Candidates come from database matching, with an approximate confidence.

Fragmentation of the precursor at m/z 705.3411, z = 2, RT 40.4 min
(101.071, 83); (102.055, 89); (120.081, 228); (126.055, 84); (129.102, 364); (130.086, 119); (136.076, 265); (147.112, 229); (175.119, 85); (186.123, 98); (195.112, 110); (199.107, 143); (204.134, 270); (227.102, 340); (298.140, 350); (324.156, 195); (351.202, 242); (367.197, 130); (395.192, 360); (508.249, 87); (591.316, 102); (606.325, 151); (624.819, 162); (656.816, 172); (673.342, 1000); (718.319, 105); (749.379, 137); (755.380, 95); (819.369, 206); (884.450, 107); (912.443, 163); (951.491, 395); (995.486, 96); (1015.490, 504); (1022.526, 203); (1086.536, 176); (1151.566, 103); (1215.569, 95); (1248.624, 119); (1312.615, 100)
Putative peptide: PPEAPVTGYM(+15.99)FGK (confidence 0.99)
Formula: C65H96N14O19S
Calculated mass: 1408.6697 Da
Error: -1.4 ppm
Bond coverage: 11 of 12
Source protein: Poly [ADP-ribose] polymerase 1 (PARP1, P09874)
Residues: 881-893
Species: Homo sapiens
Neutral mass: 1408.668 Da
Specificity: one end was not made by the enzyme
Order not fixed by the main ion series: P5-V6
Peak annotations: immonium E 102.055 | immonium F 120.081 | y1-H2O 129.102 | y1-NH3 130.086 | immonium Y 136.076 | y1 147.112 | y2-H2O 186.123 | b2 195.112 | internal PE-CO 199.107 | y2 204.134 | internal PE 227.102 | internal PEA 298.140 | b3 324.156 | y3 351.202 | a4 367.197 | b4 395.192 | y9²⁺ 508.249 | b6 591.316 | y12-CH4SO²⁺ 624.819 | y12²⁺ 656.816 | prec-CH4SO²⁺ 673.342 | y6 718.319 | b8 749.379 | y7 819.369 | a9 884.450 | b9 912.443 | y9-CH4SO 951.491 | b10-CH4SO 995.486 | y9 1015.490 | y10-CH4SO 1022.526 | y10 1086.536 | y11-CH4SO 1151.566 | y11 1215.569 | y12-CH4SO 1248.624 | y12 1312.615

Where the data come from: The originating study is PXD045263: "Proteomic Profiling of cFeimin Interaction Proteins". Material from Homo sapiens was analysed. Experimental condition: strain: HSkMC; material: skeletal muscle cells; genotype: overexpression of Flag-tagged cFeimin; treatment: adenoviral infection; bait Flag-cFeimin; time: 48 h differentiation; extract: anti-Flag (DYKDDDK) agarose pull-down; fraction: gel region 75-150 kDa. Proteolytic enzyme: trypsin. The spectra come from Orbitrap Fusion, and fragmentation was by HCD.